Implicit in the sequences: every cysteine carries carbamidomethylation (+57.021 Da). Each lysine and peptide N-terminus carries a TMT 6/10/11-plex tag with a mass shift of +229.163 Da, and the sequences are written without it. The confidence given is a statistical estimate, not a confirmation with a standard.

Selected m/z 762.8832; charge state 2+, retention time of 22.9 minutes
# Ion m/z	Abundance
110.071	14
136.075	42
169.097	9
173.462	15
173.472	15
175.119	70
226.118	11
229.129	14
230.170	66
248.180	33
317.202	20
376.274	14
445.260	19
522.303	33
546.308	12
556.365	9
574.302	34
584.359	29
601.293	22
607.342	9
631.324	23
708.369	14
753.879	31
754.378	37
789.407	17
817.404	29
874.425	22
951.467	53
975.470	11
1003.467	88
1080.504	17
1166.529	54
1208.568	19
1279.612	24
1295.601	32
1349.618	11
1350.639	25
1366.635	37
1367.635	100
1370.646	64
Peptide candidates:
#1 SQEGWGEYLAR	99%
Elemental formula: C65[13C]4H102N17[15N]O21
Error: -3.5 ppm
Explained intensity: 65%
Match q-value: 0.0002
From protein: Lethal giant larvae (Lgl)-like C-terminal domain-containing protein (CTHT_0016850, G0S2D5)
Neutral mass: 1523.752 Da
Identified fragments:
136.075  Y immonium
175.119  y1
229.129  y2-NH3
230.170  tag ion
317.202  b1
445.260  b2
522.303  y4
546.308  a3
574.302  b3
631.324  b4
708.369  y6
753.879  p-H2O++
754.378  p-NH3++
789.407  a5
817.404  b5
874.425  b6
951.467  y8
975.470  a7
1003.467  b7
1080.504  y9
1166.529  b8
1208.568  y10
1279.612  b9
1350.639  b10

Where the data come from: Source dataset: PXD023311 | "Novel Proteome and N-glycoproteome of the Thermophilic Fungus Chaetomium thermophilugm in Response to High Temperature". The analysed material came from Thermochaetoides thermophila. Sample conditions: strain: CGMCC 3.17990; material: mycelium; medium: CCM medium; time: 3 days growth; temperature: 30, 50 and 55 °C mixed in one TMT set; fraction: 15. The proteins had been digested by trypsin. Acquired on Q Exactive Plus with HCD.